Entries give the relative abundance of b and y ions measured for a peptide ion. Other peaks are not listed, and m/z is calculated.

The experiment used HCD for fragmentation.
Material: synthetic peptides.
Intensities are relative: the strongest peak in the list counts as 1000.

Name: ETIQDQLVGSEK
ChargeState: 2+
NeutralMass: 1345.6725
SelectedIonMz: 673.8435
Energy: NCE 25
msms:
- [147.113, 70, "y1"]
- [231.098, 230, "b2"]
- [276.155, 80, "y2"]
- [344.182, 60, "b3"]
- [363.187, 120, "y3"]
- [420.209, 1000, "y4"]
- [472.240, 60, "b4"]
- [502.256, 250, "y9++"]
- [519.277, 400, "y5"]
- [558.798, 410, "y10++"]
- [587.267, 40, "b5"]
- [609.322, 50, "y11++"]
- [632.361, 250, "y6"]
- [715.326, 20, "b6"]
- [760.420, 210, "y7"]
- [828.410, 40, "b7"]
- [875.447, 740, "y8"]
- [927.478, 40, "b8"]
- [1003.505, 550, "y9"]
- [1116.589, 160, "y10"]

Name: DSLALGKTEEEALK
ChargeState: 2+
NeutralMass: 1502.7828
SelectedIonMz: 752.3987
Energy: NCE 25
msms:
- [147.113, 210, "y1"]
- [203.066, 20, "b2"]
- [260.197, 140, "y2"]
- [316.150, 280, "b3"]
- [331.234, 150, "y3"]
- [387.187, 610, "b4"]
- [460.277, 120, "y4"]
- [500.271, 230, "b5"]
- [502.767, 20, "y9++"]
- [557.293, 60, "b6"]
- [559.309, 240, "y10++"]
- [587.285, 130, "b11++"]
- [589.319, 60, "y5"]
- [594.827, 300, "y11++"]
- [622.804, 140, "b12++"]
- [651.369, 200, "y12++"]
- [685.388, 30, "b7"]
- [694.885, 450, "y13++"]
- [718.362, 60, "y6"]
- [786.436, 30, "b8"]
- [819.409, 350, "y7"]
- [915.478, 60, "b9"]
- [947.504, 160, "y8"]
- [1004.526, 1000, "y9"]
- [1044.521, 90, "b10"]
- [1117.610, 400, "y10"]
- [1173.563, 80, "b11"]
- [1188.647, 160, "y11"]
- [1244.600, 180, "b12"]
- [1357.685, 170, "b13"]

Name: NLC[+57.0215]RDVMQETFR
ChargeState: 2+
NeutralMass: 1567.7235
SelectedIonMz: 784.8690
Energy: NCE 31
msms:
- [175.119, 1000, "y1"]
- [228.134, 125, "b2"]
- [322.187, 100, "y2"]
- [423.235, 500, "y3"]
- [544.266, 100, "b4"]
- [552.278, 100, "y4"]
- [624.279, 125, "b10++"]
- [659.293, 500, "b5"]
- [671.306, 150, "y10++"]
- [680.336, 225, "y5"]
- [758.361, 225, "b6"]
- [811.377, 300, "y6"]
- [889.402, 275, "b7"]
- [910.445, 425, "y7"]
- [1017.460, 175, "b8"]
- [1025.472, 400, "y8"]
- [1146.503, 475, "b9"]
- [1181.573, 75, "y9"]
- [1247.551, 175, "b10"]
- [1394.619, 275, "b11"]

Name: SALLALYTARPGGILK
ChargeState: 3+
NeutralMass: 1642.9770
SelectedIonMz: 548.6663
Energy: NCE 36
msms:
- [147.113, 550, "y1"]
- [159.076, 770, "b2"]
- [244.166, 20, "y5++"]
- [260.197, 380, "y2"]
- [272.160, 860, "b3"]
- [385.245, 70, "b4"]
- [406.261, 20, "y8++"]
- [430.302, 20, "y4"]
- [456.282, 70, "b5"]
- [456.785, 120, "y9++"]
- [538.317, 580, "y10++"]
- [584.377, 250, "y6"]
- [594.859, 580, "y11++"]
- [630.377, 990, "y12++"]
- [686.919, 380, "y13++"]
- [740.478, 110, "y7"]
- [743.461, 110, "y14++"]
- [811.515, 340, "y8"]
- [912.562, 930, "y9"]
- [1060.615, 60, "b10"]
- [1075.626, 1000, "y10"]
- [1188.710, 280, "y11"]
- [1259.747, 220, "y12"]

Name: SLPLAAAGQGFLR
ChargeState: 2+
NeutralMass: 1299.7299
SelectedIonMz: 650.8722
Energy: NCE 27
msms:
- [175.119, 20, "y1"]
- [201.123, 40, "b2"]
- [288.203, 10, "y2"]
- [298.176, 40, "b3"]
- [411.260, 20, "b4"]
- [482.297, 30, "b5"]
- [492.293, 40, "y4"]
- [550.814, 1000, "y11++"]
- [553.334, 20, "b6"]
- [607.356, 10, "y12++"]
- [620.352, 30, "y5"]
- [624.372, 10, "b7"]
- [677.373, 200, "y6"]
- [748.410, 170, "y7"]
- [819.447, 240, "y8"]
- [890.484, 270, "y9"]
- [1003.568, 60, "y10"]
- [1100.621, 110, "y11"]

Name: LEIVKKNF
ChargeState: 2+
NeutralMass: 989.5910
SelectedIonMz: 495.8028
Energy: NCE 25
msms:
- [166.086, 320, "y1"]
- [243.134, 1000, "b2"]
- [280.129, 80, "y2"]
- [356.218, 220, "b3"]
- [374.739, 660, "y6++"]
- [408.224, 150, "y3"]
- [413.263, 150, "b7++"]
- [439.261, 370, "y7++"]
- [455.286, 50, "b4"]
- [536.319, 290, "y4"]
- [583.381, 60, "b5"]
- [635.388, 560, "y5"]
- [711.476, 80, "b6"]
- [748.472, 950, "y6"]
- [825.519, 40, "b7"]
- [877.514, 190, "y7"]

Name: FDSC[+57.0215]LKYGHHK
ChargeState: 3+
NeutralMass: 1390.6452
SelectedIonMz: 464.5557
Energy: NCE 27
msms:
- [147.113, 50, "y1"]
- [263.103, 150, "b2"]
- [284.172, 90, "y2"]
- [321.161, 20, "y5++"]
- [421.231, 20, "y3"]
- [441.751, 20, "y7++"]
- [478.252, 70, "y4"]
- [521.766, 60, "y8++"]
- [565.282, 700, "y9++"]
- [622.796, 1000, "y10++"]
- [641.315, 120, "y5"]
- [769.410, 60, "y6"]
- [882.494, 40, "y7"]
- [1108.488, 10, "b9"]

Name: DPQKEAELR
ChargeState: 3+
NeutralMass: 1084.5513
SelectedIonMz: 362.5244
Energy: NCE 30
msms:
- [175.119, 390, "y1"]
- [213.087, 50, "b2"]
- [244.645, 40, "y4++"]
- [288.203, 1000, "y2"]
- [341.146, 30, "b3"]
- [373.214, 160, "y6++"]
- [417.246, 560, "y3"]
- [437.243, 70, "y7++"]
- [485.769, 90, "y8++"]
- [488.283, 630, "y4"]
- [617.325, 560, "y5"]
- [745.420, 190, "y6"]
- [873.479, 40, "y7"]

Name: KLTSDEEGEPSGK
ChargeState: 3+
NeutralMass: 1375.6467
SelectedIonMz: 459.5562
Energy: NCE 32
msms:
- [147.113, 90, "y1"]
- [194.613, 170, "y4++"]
- [204.134, 160, "y2"]
- [242.186, 80, "b2"]
- [273.150, 40, "b5++"]
- [291.166, 280, "y3"]
- [343.234, 80, "b3"]
- [388.219, 1000, "y4"]
- [517.262, 20, "y5"]
- [545.293, 250, "b5"]
- [574.283, 410, "y6"]
- [674.336, 260, "b6"]
- [703.326, 130, "y7"]
- [803.378, 40, "b7"]
- [832.368, 30, "y8"]
- [860.400, 70, "b8"]

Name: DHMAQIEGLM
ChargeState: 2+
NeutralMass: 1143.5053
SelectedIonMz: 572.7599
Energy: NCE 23
msms:
- [150.058, 630, "y1"]
- [253.093, 10, "b2"]
- [263.142, 180, "y2"]
- [320.164, 100, "y3"]
- [348.660, 30, "b6++"]
- [384.134, 20, "b3"]
- [413.182, 90, "b7++"]
- [441.692, 480, "b8++"]
- [449.206, 80, "y4"]
- [455.171, 30, "b4"]
- [498.234, 190, "b9++"]
- [562.291, 40, "y5"]
- [583.229, 150, "b5"]
- [696.313, 200, "b6"]
- [825.356, 290, "b7"]
- [882.377, 1000, "b8"]
- [995.461, 510, "b9"]

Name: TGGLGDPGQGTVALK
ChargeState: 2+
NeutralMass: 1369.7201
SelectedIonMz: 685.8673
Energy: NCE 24
msms:
- [147.113, 40, "y1"]
- [159.076, 20, "b2"]
- [216.098, 160, "b3"]
- [260.197, 40, "y2"]
- [329.182, 150, "b4"]
- [331.234, 70, "y3"]
- [386.203, 50, "b5"]
- [430.302, 30, "y4"]
- [435.756, 60, "y9++"]
- [493.269, 10, "y10++"]
- [501.230, 500, "b6"]
- [521.780, 10, "y11++"]
- [578.322, 60, "y12++"]
- [588.372, 80, "y6"]
- [606.833, 110, "y13++"]
- [635.344, 40, "y14++"]
- [655.305, 10, "b8"]
- [716.430, 20, "y7"]
- [773.452, 40, "y8"]
- [783.363, 40, "b9"]
- [870.504, 1000, "y9"]
- [985.531, 120, "y10"]
- [1040.501, 30, "b12"]
- [1042.553, 340, "y11"]
- [1111.538, 20, "b13"]
- [1224.622, 30, "b14"]